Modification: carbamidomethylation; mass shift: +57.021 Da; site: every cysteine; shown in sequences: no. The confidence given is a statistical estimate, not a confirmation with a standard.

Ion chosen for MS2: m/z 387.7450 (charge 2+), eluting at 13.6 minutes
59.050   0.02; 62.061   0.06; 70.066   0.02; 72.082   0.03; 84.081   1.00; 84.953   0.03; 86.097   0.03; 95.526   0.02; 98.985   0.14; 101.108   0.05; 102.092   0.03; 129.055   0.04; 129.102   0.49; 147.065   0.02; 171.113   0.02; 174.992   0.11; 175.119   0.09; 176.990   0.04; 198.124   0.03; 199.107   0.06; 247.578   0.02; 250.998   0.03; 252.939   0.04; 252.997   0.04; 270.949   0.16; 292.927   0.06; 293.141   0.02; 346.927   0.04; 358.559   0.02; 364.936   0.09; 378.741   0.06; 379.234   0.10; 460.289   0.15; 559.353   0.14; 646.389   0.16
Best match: KSVATIR (high, 99%)
Theoretical neutral mass: 773.4759 Da; Error: -0.6 ppm; Intensity explained: 55%; Bond coverage: 4 of 6; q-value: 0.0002; Precursor neutral mass: 773.475 Da
Annotated peaks:
175.12,y1
460.29,y4
559.35,y5
646.39,y6
198.12,b2-H2O
199.11,b2-NH3
101.11,a1
378.74,precursor-H2O²⁺
379.23,precursor-NH3²⁺
72.08,imm. V
84.08,imm. K-NH3
86.10,imm. L/I

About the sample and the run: Organism(s): Bacillus atrophaeus ATCC 9372. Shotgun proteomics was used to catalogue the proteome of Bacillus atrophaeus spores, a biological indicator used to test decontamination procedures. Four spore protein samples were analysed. Conditions of this sample: strain: ATCC 9372; material: spores; extract: SDS-PAGE single band, trypsin digest. enzyme=trypsin. MS instrument: Q Exactive HF.